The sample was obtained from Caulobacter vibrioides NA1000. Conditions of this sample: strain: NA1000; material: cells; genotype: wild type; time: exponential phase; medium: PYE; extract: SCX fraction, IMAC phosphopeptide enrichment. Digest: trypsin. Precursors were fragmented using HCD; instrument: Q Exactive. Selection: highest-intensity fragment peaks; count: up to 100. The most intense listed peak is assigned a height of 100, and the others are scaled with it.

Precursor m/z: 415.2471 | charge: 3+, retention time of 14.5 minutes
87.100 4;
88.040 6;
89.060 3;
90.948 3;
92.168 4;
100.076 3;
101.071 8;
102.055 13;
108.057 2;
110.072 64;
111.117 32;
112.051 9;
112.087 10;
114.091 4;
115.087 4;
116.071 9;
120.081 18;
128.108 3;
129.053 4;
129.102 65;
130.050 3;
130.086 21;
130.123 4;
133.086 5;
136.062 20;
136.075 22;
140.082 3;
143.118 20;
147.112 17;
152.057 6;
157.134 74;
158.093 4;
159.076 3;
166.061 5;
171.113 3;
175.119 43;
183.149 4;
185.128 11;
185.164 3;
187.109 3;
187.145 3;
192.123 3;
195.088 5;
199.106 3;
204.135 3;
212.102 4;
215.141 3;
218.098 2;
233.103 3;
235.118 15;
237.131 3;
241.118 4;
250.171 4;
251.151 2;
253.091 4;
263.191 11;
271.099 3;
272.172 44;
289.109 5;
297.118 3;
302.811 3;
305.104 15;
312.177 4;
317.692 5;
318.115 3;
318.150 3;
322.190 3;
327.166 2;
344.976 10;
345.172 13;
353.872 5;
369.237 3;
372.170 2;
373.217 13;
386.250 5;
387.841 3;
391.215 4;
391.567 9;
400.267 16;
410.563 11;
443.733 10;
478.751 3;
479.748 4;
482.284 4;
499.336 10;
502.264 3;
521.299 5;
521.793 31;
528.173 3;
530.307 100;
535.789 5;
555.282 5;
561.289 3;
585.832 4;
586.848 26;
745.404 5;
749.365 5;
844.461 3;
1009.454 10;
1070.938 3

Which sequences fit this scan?
ALFRQEVKPR (99%)

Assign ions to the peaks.
y1 = 175.119; y2 = 272.172; y3 = 400.267; y4 = 499.336; y4++ = 250.171; y8++ = 530.307; y8+++ = 353.872; y9++ = 586.848; y9+++ = 391.567; b2 = 185.128; b6 = 745.404; b7 = 844.461; y1-NH3 = 158.093; y3-NH3++ = 192.123; y8-H2O++ = 521.299; y8-NH3++ = 521.793; a2 = 157.134; Imm-Q = 101.071; Imm-E = 102.055; Imm-R-NH3 = 112.087; Imm-F = 120.081